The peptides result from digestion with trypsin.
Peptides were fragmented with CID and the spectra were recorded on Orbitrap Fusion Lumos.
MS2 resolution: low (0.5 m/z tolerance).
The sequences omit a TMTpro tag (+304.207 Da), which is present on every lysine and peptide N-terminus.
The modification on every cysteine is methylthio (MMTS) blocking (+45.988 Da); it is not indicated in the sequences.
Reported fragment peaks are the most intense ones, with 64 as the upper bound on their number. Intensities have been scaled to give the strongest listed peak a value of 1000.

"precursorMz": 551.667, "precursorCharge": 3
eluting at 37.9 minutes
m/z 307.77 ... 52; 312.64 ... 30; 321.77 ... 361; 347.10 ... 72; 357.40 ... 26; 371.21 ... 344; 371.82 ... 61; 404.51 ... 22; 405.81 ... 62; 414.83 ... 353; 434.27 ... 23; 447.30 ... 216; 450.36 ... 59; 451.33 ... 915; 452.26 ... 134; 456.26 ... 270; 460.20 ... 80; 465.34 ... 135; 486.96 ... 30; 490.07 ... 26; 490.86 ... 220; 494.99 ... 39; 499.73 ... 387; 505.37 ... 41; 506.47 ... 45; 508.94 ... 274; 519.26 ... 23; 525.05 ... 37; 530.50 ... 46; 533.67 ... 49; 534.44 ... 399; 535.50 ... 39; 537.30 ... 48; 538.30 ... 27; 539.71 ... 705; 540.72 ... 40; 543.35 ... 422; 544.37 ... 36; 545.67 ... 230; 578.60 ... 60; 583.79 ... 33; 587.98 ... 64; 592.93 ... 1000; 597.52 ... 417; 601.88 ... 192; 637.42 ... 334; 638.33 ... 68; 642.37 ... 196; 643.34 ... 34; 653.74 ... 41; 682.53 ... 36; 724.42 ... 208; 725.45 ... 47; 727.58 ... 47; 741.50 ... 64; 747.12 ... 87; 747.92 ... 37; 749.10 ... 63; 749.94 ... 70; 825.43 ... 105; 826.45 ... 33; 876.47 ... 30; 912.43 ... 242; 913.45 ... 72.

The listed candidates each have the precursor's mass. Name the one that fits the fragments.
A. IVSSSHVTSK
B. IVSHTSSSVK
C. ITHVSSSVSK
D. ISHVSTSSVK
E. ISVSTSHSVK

D, which is ISHVSTSSVK. b and y ions that find a matching peak: 4 for A, 11 for B, 10 for C, 15 for D and 6 for E.

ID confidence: 99%
Fragment ions:
ion	m/z
b3++	321.77
b4++	371.21
b5++	414.83
y1-NH3	434.27
y1	451.33
y1 iso1	452.26
b6-H2O++	456.26
b6++	465.34
b7-H2O++	499.73
b2	505.37
y7++	506.47
b7++	508.94
b8-H2O++	543.35
parent-H2O+++	545.67
b9-H2O++	592.93
b9++	601.88
y3	637.42
y3 iso1	638.33
b3	642.37
b3 iso1	643.34
y4	724.42
y4 iso1	725.45
b4	741.50
y5	825.43
y5 iso1	826.45
y6	912.43
y6 iso1	913.45